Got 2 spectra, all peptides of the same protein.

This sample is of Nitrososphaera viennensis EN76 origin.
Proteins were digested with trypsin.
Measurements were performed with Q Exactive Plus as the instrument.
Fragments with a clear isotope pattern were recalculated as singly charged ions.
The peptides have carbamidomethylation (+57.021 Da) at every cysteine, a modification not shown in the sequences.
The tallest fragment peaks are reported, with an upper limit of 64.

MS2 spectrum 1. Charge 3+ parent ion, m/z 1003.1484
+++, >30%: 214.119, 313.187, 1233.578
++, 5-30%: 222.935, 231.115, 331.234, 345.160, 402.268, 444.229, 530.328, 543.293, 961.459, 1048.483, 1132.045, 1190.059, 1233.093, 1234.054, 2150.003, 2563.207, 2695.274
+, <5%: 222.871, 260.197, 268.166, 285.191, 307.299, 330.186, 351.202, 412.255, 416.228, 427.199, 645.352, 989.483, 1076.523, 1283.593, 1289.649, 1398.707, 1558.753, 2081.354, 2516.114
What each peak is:
260.197 y(2)
331.234 y(3)
402.268 y(4)
530.328 y(5)
645.352 y(6)
961.459 y(9)
1048.483 y(10)
1289.649 y(12)
1558.753 y(15)
989.483 y(19)(2+)
2150.003 y(21)
1132.045 y(22)(2+)
1233.093 y(24)(2+)
2695.274 y(26)
214.119 b(2)
313.187 b(3)
444.229 b(4)
543.293 b(5)
427.199 b(4)-NH3
285.191 a(3)
231.115 int VM
330.186 int VMV
345.160 int NVM
ID: VNVMVSDIGDNASFGPDKLSSNDDQAALK (near certain, 99%)

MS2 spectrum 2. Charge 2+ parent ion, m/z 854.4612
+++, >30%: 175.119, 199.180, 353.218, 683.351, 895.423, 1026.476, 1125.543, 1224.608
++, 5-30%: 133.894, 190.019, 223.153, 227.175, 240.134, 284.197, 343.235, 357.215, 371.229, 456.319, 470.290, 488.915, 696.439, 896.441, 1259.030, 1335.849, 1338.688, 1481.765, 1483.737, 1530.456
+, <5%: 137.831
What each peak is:
175.119 y(1)
683.351 y(5)
895.423 y(7)
1026.476 y(8)
1125.543 y(9)
1224.608 y(10)
227.175 b(2)
284.197 b(3)
371.229 b(4)
353.218 b(4)-H2O
199.180 a(2)
343.235 a(4)
357.215 int GSIV
ID: ILGSIVVMPDFFVDR (near certain, 99%)

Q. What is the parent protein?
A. PfkB family carbohydrate kinase (NVIE_024230, A0A060HMH5).

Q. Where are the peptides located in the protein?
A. ILGSIVVMPDFFVDR (11-25), VNVMVSDIGDNASFGPDKLSSNDDQAALK (126-154).

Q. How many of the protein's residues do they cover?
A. In residues: 44 of 344, or 13%.